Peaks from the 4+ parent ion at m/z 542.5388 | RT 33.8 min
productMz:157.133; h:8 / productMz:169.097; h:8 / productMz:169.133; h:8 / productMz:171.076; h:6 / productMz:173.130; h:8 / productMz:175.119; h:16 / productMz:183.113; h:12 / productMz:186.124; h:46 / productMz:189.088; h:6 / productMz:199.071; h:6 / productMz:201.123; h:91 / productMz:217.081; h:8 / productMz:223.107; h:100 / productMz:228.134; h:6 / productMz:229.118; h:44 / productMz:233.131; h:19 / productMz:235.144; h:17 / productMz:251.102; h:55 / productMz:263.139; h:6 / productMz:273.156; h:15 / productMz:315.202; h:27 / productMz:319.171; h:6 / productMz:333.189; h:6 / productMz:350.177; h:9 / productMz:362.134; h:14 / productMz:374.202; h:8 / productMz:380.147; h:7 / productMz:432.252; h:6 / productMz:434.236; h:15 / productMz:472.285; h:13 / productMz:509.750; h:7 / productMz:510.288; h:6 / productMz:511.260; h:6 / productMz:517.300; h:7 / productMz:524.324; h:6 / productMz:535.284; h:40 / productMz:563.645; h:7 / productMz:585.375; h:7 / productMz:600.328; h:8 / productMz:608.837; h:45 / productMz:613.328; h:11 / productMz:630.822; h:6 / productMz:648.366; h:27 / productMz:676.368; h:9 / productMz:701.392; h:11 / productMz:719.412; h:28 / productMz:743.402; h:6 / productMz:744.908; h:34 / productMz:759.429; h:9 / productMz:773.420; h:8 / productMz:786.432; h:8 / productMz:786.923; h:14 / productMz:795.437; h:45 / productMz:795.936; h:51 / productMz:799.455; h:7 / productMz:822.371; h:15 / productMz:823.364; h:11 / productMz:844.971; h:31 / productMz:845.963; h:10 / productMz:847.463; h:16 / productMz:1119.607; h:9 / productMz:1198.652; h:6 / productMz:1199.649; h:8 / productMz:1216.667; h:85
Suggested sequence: VESYVTSGKPSK(+57.02)QALTTTGR
Probability: 70%
Competing matches: none close
Explained peaks: 223.107 = int(SY-CO) | 201.123 = a2+ | 1216.667 = y11+ | 251.102 = int(SY) | 795.936 = y15++ M+1 | 186.124 = int(GK) | 795.437 = y15++ | 608.837 = y11++ | 229.118 = b2+ | 535.284 = y5+ | 744.908 = y14++ | 844.971 = y16++ | 719.412 = y7+ | 648.366 = y6+ | 235.144 = int(YV-CO) | 847.463 = y8+ | 175.119 = y1+ | 273.156 = int(SK(+57.02)) | 434.236 = y4+ | 786.923 = y15-NH3++ | 362.134 = int(ESY-H2O) | 701.392 = y13++ | 1119.607 = y10+ | 374.202 = int(TSGK) | 1199.649 = y11-NH3+ | 600.328 = y11-NH3++ | 217.081 = int(ES) | 786.432 = y15-H2O++ | 380.147 = int(ESY) | 563.645 = y16+++ | 263.139 = int(YV) | 189.088 = int(TS) | 1198.652 = y11-H2O+ | 333.189 = y3+ | 199.071 = int(ES-H2O) | 171.076 = int(TS-H2O)

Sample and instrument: Sample origin: Cupriavidus metallidurans CH34. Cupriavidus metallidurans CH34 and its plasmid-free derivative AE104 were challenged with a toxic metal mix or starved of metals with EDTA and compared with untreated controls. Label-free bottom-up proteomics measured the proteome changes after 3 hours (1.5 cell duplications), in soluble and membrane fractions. Conditions of this sample: medium: Tris-buffered mineral salt medium with sodium gluconate. The proteins were cleaved with trypsin. The instrument in this experiment was Orbitrap Exploris 480; ions were fragmented by HCD.